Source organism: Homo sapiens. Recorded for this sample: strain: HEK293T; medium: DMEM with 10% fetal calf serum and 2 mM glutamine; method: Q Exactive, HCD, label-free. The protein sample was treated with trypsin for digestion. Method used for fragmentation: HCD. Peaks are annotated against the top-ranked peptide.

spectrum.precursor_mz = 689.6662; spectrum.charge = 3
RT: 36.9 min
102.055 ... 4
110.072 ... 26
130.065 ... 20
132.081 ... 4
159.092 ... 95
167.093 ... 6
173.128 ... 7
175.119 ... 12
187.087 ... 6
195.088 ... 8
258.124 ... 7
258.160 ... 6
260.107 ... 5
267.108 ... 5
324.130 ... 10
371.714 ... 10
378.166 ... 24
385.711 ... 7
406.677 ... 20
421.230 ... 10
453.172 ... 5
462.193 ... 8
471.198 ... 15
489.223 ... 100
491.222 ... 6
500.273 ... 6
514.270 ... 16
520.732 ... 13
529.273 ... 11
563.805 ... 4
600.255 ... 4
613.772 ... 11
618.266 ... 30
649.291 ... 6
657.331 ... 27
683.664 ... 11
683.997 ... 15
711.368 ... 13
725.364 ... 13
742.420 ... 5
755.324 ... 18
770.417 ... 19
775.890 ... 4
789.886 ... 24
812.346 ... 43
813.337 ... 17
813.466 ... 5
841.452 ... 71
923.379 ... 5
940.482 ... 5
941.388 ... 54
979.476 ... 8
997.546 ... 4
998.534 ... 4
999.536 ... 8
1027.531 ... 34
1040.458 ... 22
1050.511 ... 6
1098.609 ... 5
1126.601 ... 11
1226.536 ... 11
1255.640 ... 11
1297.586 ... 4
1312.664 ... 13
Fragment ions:
ion	m/z
y1	175.119
y4	489.223
y5	618.266
y6	755.324
y6++	378.166
y7	812.346
y7++	406.677
y8	941.388
y8++	471.198
y9	1040.458
y9++	520.732
y10	1226.536
y10++	613.772
y11	1297.586
y11++	649.291
b5	529.273
b6	657.331
b7	770.417
b7++	385.711
b8	841.452
b8++	421.230
b9	1027.531
b9++	514.270
b10	1126.601
b10++	563.805
b11	1255.640
b12	1312.664
b13++	725.364
b14++	789.886
y5-H2O	600.255
y8-H2O	923.379
y8-H2O++	462.193
a2	173.128
a7	742.420
a9	999.536
a10	1098.609
precursor-H2O+++	683.664
precursor-NH3+++	683.997
int GH-CO	167.093
int GH	195.088
int AW	258.124
int HE	267.108
int EGH	324.130
int EGHE	453.172
immonium E	102.055
immonium H	110.072
immonium W	159.092
Possible identities:
  SIRGDQIAWVEGHEPGC[Carbamidomethyl]R | 99%
Elemental formula: C87H135N29O28S | Share of listed intensity explained: 87% | Backbone bonds with an ion: 11 of 17 | Organism: Homo sapiens | Residues whose order the peaks leave open: S1-D5, P15-C17